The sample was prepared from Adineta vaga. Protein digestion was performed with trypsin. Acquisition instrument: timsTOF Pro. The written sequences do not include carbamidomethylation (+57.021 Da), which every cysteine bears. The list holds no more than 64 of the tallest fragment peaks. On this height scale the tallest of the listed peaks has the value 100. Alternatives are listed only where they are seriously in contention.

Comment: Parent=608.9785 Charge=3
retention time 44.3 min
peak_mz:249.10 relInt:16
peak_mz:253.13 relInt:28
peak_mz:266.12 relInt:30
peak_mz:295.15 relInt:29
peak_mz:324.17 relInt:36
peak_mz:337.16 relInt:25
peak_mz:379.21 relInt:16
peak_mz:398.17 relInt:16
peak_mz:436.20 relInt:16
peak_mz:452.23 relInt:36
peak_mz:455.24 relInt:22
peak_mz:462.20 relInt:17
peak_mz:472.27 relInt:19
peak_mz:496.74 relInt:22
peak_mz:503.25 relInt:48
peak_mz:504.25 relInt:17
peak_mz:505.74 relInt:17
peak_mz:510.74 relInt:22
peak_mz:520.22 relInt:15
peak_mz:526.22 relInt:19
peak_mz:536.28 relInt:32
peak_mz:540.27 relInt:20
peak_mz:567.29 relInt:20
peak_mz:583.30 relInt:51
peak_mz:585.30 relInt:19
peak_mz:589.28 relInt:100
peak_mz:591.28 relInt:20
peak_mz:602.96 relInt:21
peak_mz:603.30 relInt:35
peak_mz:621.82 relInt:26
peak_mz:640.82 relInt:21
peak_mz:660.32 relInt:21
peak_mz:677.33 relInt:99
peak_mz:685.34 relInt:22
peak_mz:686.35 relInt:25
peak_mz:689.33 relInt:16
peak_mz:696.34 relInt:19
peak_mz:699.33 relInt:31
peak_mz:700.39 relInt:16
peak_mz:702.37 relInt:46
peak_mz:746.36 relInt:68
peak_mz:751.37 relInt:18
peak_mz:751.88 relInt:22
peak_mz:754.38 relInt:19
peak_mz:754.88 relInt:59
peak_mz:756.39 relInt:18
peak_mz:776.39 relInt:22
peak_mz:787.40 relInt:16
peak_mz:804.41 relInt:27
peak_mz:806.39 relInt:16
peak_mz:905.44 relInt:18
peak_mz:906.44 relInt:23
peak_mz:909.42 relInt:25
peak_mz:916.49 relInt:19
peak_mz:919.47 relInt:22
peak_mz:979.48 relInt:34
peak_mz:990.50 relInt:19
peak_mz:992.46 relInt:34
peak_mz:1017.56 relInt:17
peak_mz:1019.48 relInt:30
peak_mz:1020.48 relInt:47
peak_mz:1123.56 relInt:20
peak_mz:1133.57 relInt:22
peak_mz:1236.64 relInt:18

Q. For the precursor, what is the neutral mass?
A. 1823.914 Da. Working: subtract the proton mass 1.00728 from the m/z, then multiply by 3.

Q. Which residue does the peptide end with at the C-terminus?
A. H (histidine).

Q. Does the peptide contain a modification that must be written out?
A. No reportable modification.

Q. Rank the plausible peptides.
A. AFVHQYYTLLHQAPH
Certainty: 99%
Alternatives: nothing close

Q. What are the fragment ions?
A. 253.13 = y2 | 266.12 = int HQ | 295.15 = y5++ | 324.17 = y3 | 337.16 = int HQA | 379.21 = int LHQ | 452.23 = y4 | 455.24 = b4 | 496.74 = b8-H2O++ | 503.25 = y12+++ | 505.74 = b8++ | 583.30 = b5 | 585.30 = y14+++ | 589.28 = y5 | 603.30 = prec-NH3+++ | 621.82 = y10++ | 677.33 = y11-NH3++ | 685.34 = y6-NH3 | 702.37 = y6 | 746.36 = b6 | 751.37 = b12++ | 754.38 = y12++ | 909.42 = b7 | 916.49 = y8 | 992.46 = b8-H2O | 1123.56 = b9 | 1236.64 = b10